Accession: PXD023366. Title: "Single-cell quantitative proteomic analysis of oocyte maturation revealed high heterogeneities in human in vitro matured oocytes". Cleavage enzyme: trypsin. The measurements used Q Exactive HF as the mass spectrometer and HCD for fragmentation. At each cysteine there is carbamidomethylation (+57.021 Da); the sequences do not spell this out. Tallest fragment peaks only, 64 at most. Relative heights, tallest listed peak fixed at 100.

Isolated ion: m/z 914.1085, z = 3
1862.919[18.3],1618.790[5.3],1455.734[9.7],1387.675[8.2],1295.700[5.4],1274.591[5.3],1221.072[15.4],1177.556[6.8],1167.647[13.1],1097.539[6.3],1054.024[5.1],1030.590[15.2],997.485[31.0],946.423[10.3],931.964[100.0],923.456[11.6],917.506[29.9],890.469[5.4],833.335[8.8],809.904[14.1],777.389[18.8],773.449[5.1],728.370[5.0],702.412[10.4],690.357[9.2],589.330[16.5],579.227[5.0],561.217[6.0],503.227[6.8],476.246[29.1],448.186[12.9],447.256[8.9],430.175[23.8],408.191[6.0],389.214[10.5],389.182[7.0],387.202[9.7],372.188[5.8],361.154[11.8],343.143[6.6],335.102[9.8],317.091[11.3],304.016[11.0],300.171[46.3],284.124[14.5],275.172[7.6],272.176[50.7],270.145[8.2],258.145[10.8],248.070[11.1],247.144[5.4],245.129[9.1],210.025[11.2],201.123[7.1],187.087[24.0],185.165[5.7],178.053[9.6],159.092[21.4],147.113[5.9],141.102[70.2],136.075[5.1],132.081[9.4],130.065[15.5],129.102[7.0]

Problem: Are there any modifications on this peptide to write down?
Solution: None.

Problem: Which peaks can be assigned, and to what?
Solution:
| m/z | ion |
|---|---|
| 147.113 | y1 |
| 275.172 | y2 |
| 389.214 | y3 |
| 476.246 | y4 |
| 589.330 | y5 |
| 702.412 | y6 |
| 773.449 | y7 |
| 917.506 | y9 |
| 1030.590 | y10 |
| 1167.647 | y11 |
| 1295.700 | y12 |
| 1455.734 | y13 |
| 728.370 | y13^2 |
| 1618.790 | y14 |
| 809.904 | y14^2 |
| 1862.919 | y16 |
| 931.964 | y16^2 |
| 997.485 | y17^2 |
| 1054.024 | y18^2 |
| 1097.539 | y19^2 |
| 1177.556 | y20^2 |
| 1221.072 | y21^2 |
| 300.171 | b2 |
| 387.202 | b3 |
| 129.102 | y1-H2O |
| 258.145 | y2-NH3 |
| 372.188 | y3-NH3 |
| 923.456 | y16-NH3^2 |
| 272.176 | a2 |
| 201.123 | SL internal |
| 245.129 | LM internal |
| 248.070 | SC internal |
| 317.091 | SCS-H2O internal |
| 335.102 | SCS internal |
| 343.143 | CSL-H2O internal |
| 361.154 | CSL internal |
| 408.191 | PFY internal |
| 448.186 | SCSL internal |
| 833.335 | PFYCQH internal |
| 136.075 | immonium Y |
| 159.092 | immonium W |

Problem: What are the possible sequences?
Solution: {"LWSCSLMPFYCQHLGSALLSNQK": 0.99}

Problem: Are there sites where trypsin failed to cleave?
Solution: No missed cleavages.

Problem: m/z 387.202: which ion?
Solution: The peak at m/z 387.202 is assigned to b3, which represents the first 3 residues (LWS), charge 1+.

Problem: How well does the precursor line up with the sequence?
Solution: The m/z calculates to 914.1063, so the error is +2.4 ppm.